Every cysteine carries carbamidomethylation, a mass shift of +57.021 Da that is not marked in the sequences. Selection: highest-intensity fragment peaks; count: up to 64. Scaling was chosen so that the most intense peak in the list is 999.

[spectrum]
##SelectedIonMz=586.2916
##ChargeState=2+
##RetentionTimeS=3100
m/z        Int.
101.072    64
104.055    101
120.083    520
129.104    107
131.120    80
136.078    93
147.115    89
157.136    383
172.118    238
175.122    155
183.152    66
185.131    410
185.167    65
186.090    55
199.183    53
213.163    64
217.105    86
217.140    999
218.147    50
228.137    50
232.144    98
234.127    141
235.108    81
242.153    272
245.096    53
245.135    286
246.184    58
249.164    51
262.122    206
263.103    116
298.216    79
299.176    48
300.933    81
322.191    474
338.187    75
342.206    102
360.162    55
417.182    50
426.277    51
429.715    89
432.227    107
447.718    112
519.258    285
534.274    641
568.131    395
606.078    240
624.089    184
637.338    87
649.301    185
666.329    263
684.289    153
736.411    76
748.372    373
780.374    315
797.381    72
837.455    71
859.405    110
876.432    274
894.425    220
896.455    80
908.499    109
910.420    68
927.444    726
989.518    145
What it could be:
1. MIFNFSAEGR (almost certain, 99%)
PTMs: none
Molecular formula: C52H78N14O15S
Theoretical neutral mass: 1170.5492 Da
Bonds covered: 7 of 9
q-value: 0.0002
Precursor neutral mass: 1170.569 Da
Residues the ladder does not order: M1-I2, A7-E8
Interpreted peaks: 104.055 [imm M]; 120.083 [imm F]; 175.122 [y1]; 217.140 [a2]; 232.144 [y2]; 245.135 [b2]; 432.227 [y4]; 519.258 [y5]; 649.301 [y6-NH3]; 666.329 [y6]; 780.374 [y7]; 910.420 [y8-NH3]; 927.444 [y8]

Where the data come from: The enzyme used for digestion was trypsin. The instrument in this experiment was Q Exactive HF-X; ions were fragmented by HCD.